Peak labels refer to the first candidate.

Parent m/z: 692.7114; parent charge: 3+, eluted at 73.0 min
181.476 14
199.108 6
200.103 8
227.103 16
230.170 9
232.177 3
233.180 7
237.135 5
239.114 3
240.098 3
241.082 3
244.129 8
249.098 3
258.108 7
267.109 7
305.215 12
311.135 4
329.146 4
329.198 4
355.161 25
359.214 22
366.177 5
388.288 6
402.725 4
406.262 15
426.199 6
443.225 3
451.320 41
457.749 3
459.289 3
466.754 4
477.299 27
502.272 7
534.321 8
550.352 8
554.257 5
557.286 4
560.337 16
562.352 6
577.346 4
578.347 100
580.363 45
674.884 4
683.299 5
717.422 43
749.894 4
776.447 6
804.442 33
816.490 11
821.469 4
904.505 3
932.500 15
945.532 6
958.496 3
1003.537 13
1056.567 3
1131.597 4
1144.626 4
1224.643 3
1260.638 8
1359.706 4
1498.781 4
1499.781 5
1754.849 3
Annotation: 451.320 -> y1; 580.363 -> y2; 717.422 -> y3; 359.214 -> y3^2; 816.490 -> y4; 945.532 -> y5; 1144.626 -> y7; 1498.781 -> y10; 749.894 -> y10^2; 406.262 -> b1; 477.299 -> b2; 578.347 -> b3; 804.442 -> b5; 932.500 -> b6; 1003.537 -> b7; 1131.597 -> b8; 1260.638 -> b9; 1359.706 -> b10; 562.352 -> y2-H2O; 1056.567 -> y6-NH3; 459.289 -> b2-H2O; 560.337 -> b3-H2O; 550.352 -> a3; 776.447 -> a5; 904.505 -> a6; 199.108 -> int. TP; 200.103 -> int. QA; 227.103 -> int. PQ[Deamidated]; 237.135 -> int. VH; 239.114 -> int. HE-CO; 249.098 -> int. HE-H2O; 258.108 -> int. Q[Deamidated]Q; 267.109 -> int. HE; 329.146 -> int. Q[Deamidated]QA; 355.161 -> int. PQ[Deamidated]Q; 366.177 -> int. EVH; 426.199 -> int. PQ[Deamidated]QA; 554.257 -> int. PQ[Deamidated]QAQ; 683.299 -> int. PQ[Deamidated]QAQE; 305.215 -> tag ion; 1499.781 -> y10 M+1
Leading candidate: [TMTpro]-TATPQ[Deamidated]QAQEVHEK[TMTpro]
Probability correct: 95%
Mods: a TMTpro tag on the N-terminus, deamidation on Q5 and a TMTpro tag on K13; Elemental formula: C77[13C]14H148N20[15N]4O30; Calculated monoisotopic mass: 2075.1144 Da; Precursor error: -1.0 ppm; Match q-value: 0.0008; Observed mass: 2075.112 Da

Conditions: The study covers Homo sapiens and Mus musculus. Recorded for this sample: run type: fraction series; material: hippocampus; tmt channels: wild type and Crbn knockout mice (4 each); fraction: 10. Digestion protease: trypsin. Instrument and fragmentation method: Orbitrap Eclipse, HCD.